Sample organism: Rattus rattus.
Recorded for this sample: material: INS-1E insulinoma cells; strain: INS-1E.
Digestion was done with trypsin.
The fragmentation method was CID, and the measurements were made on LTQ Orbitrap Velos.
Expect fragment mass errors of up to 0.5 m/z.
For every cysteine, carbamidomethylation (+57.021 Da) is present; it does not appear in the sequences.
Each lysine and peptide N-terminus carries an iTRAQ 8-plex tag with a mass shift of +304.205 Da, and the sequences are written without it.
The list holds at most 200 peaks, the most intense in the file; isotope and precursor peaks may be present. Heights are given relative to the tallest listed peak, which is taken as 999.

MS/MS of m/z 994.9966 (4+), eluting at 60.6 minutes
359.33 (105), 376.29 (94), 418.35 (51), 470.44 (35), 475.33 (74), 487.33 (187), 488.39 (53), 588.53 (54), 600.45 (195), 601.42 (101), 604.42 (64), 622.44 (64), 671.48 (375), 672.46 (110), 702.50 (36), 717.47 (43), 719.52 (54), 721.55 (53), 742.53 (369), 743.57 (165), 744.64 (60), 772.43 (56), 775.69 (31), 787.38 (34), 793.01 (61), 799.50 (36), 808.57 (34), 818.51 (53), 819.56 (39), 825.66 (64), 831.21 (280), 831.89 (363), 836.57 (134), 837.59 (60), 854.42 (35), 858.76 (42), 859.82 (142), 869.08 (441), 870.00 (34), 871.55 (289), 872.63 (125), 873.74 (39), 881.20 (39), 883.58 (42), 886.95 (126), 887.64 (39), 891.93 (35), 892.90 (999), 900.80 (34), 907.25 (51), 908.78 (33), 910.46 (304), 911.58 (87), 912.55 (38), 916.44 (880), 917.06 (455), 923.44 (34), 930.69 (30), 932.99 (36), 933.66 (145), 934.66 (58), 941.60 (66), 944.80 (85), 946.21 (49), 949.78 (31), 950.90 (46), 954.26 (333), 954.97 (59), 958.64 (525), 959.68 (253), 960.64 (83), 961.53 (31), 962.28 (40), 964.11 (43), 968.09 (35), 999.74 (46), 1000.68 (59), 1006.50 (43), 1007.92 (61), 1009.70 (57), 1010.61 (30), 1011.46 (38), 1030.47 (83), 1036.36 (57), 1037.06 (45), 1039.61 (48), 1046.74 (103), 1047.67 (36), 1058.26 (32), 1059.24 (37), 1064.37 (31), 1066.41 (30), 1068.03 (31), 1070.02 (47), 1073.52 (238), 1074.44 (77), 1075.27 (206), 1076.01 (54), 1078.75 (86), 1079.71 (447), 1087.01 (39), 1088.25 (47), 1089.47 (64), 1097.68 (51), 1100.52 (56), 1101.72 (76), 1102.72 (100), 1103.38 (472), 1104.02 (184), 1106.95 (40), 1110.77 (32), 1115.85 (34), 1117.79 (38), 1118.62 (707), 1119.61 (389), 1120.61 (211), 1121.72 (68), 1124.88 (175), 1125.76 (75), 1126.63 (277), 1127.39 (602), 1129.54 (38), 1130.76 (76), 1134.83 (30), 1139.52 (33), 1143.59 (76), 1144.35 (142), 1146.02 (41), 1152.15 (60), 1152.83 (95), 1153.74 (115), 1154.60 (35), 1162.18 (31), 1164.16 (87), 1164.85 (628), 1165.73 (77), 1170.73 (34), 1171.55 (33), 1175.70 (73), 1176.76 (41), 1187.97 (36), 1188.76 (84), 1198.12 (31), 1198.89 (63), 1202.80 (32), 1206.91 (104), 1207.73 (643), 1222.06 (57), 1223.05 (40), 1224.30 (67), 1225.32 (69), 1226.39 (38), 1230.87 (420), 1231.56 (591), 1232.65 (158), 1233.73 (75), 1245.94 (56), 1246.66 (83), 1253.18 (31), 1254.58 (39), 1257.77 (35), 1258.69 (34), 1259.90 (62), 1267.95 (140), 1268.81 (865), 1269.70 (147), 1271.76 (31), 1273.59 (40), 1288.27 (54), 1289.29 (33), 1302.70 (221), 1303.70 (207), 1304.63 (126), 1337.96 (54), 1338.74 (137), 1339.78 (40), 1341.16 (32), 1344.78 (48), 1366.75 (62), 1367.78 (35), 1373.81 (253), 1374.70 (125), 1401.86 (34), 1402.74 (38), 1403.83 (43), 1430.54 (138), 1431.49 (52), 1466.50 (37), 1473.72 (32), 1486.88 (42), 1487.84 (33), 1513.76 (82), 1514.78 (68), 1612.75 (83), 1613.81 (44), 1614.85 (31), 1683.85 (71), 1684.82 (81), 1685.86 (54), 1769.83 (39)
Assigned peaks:
916.44,b24 3+
1118.62,y10
1231.56,y11
958.64,y9
869.08,b22 3+
1230.87,b33 3+
1119.61,y10 isotope
671.48,y6
742.53,y7
954.26,b25 3+
871.55,y8
831.21,b21 3+
1126.63,b30 3+
959.68,y9 isotope
1373.81,y13
1302.70,y12
1075.27,b17 2+
600.45,y5
487.33,y4
1124.88,b18 2+
743.57,y7 isotope
1232.65,y11 isotope
933.66,b6
1144.35,b19-H2O 2+
1430.54,b25 2+
1374.70,y13 isotope
872.63,y8 isotope
672.46,y6 isotope
359.33,y3
1046.74,b7
601.42,y5 isotope
1188.76,b20 2+
1175.70,b8
604.42,b3
934.66,b6 isotope
719.52,b4
488.39,y4 isotope
818.51,b5
418.35,b1
1486.88,y14
1176.76,b8 isotope
1402.74,b10
1047.67,b7 isotope
1487.84,y14 isotope
Call: LADDVDLEQVANETHGHVGADLAALCSEAALQAIR [0.90]
Monoisotopic mass: 3975.9903 Da
Precursor mass error: -8.3 ppm
Bonds covered: 24 of 34
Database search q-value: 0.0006